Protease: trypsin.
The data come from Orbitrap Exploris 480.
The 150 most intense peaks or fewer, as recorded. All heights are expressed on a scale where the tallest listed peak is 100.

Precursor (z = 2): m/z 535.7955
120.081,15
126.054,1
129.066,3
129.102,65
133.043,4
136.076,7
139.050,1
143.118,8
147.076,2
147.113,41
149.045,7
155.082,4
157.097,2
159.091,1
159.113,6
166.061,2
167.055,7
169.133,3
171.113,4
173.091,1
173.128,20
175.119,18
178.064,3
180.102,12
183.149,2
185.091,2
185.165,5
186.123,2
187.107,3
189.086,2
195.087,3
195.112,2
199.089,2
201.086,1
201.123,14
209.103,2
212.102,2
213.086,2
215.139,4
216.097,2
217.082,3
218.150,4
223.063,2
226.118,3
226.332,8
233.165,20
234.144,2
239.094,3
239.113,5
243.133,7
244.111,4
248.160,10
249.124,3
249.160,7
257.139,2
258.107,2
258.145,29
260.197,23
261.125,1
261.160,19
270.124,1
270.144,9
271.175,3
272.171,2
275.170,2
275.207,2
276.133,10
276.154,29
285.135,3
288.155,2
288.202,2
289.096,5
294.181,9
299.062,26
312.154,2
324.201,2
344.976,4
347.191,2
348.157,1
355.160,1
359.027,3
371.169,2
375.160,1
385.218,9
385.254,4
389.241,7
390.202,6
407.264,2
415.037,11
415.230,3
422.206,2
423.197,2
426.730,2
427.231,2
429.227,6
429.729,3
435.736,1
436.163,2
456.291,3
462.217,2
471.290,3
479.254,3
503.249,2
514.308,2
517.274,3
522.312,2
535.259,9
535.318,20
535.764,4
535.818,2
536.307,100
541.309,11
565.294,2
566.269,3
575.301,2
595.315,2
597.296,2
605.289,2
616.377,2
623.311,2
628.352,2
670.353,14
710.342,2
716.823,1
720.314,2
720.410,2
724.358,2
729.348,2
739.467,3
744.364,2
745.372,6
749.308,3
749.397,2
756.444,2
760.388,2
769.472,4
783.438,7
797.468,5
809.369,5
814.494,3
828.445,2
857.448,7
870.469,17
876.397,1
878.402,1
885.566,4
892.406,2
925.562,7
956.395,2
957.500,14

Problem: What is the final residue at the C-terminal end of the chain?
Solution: Residue: lysine (K).

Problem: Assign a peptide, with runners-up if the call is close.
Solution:
1. LSSLEGVHTK [99%]

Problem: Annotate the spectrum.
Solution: [(129.10, "y1-H2O"), (147.11, "y1"), (173.13, "a2"), (201.12, "b2"), (248.16, "y2"), (270.14, "b3-H2O"), (288.16, "b3"), (385.22, "y3"), (423.20, "internal EGVH"), (426.73, "y8-H2O^2"), (435.74, "y8^2"), (479.25, "y9^2"), (541.31, "y5"), (670.35, "y6"), (783.44, "y7"), (870.47, "y8"), (957.50, "y9")]

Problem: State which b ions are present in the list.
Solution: b2 and b3.

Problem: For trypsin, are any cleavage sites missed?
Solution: None present.